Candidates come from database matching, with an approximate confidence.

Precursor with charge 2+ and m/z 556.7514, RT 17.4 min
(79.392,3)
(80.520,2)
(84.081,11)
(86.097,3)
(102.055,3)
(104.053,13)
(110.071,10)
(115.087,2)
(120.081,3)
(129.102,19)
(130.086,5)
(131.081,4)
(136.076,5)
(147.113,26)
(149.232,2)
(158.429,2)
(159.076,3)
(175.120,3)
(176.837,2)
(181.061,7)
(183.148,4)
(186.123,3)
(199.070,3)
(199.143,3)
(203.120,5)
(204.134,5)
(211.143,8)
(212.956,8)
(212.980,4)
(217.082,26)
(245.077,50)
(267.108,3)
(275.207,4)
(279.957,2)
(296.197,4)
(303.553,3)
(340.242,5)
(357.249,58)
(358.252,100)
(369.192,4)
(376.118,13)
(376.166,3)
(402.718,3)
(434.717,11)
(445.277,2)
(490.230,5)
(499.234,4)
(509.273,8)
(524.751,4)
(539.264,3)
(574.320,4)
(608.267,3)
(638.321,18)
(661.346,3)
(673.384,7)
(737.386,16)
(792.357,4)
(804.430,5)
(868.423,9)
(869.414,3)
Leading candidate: DEMVESM[+15.9949]KK
How sure: 99%
Modified residues: oxidation on M7; Elemental formula: C44H77N11O18S2; Monoisotopic mass: 1111.4889 Da; Precursor error: -0.6 ppm; Intensity explained: 49%; Source protein: 14-3-3 protein epsilon (YWHAE, P62261); Residues: 21-29; Organism: Bos taurus; Neutral mass: 1111.488 Da; Cleavage: one end was not made by the enzyme; Residues whose order the peaks leave open: S6-M7
Fragment annotation:
(79.392,3) = unassigned
(80.520,2) = unassigned
(84.081,11) = K-NH3 immonium
(86.097,3) = unassigned
(102.055,3) = E immonium
(104.053,13) = M immonium
(110.071,10) = unassigned
(115.087,2) = unassigned
(120.081,3) = unassigned
(129.102,19) = y(1)-H2O
(130.086,5) = y(1)-NH3
(131.081,4) = unassigned
(136.076,5) = unassigned
(147.113,26) = y(1)
(149.232,2) = unassigned
(158.429,2) = unassigned
(159.076,3) = unassigned
(175.120,3) = unassigned
(176.837,2) = unassigned
(181.061,7) = unassigned
(183.148,4) = unassigned
(186.123,3) = unassigned
(199.070,3) = unassigned
(199.143,3) = unassigned
(203.120,5) = unassigned
(204.134,5) = unassigned
(211.143,8) = unassigned
(212.956,8) = unassigned
(212.980,4) = unassigned
(217.082,26) = a(2)
(245.077,50) = b(2)
(267.108,3) = unassigned
(275.207,4) = y(2)
(279.957,2) = unassigned
(296.197,4) = unassigned
(303.553,3) = unassigned
(340.242,5) = unassigned
(357.249,58) = unassigned
(358.252,100) = unassigned
(369.192,4) = y(6)++
(376.118,13) = b(3)
(376.166,3) = unassigned
(402.718,3) = y(7)-CH4SO++
(434.717,11) = y(7)++
(445.277,2) = y(4)-CH4SO
(490.230,5) = y(8)-H2O++
(499.234,4) = y(8)++
(509.273,8) = y(4)
(524.751,4) = precursor-CH4SO++
(539.264,3) = unassigned
(574.320,4) = y(5)-CH4SO
(608.267,3) = unassigned
(638.321,18) = y(5)
(661.346,3) = unassigned
(673.384,7) = y(6)-CH4SO
(737.386,16) = y(6)
(792.357,4) = unassigned
(804.430,5) = y(7)-CH4SO
(868.423,9) = y(7)
(869.414,3) = unassigned

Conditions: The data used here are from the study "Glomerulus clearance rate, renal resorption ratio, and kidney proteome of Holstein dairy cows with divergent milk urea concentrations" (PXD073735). Taxonomy: Bos taurus. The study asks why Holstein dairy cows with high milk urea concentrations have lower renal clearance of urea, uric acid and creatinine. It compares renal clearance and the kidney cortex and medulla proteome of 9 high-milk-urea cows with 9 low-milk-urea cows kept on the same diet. Experimental condition: strain: German Holstein; material: kidney cortex and medulla; medium: total mixed ration, 15% crude protein. Digestion of the proteins employed trypsin. The instrument was Q Exactive HF.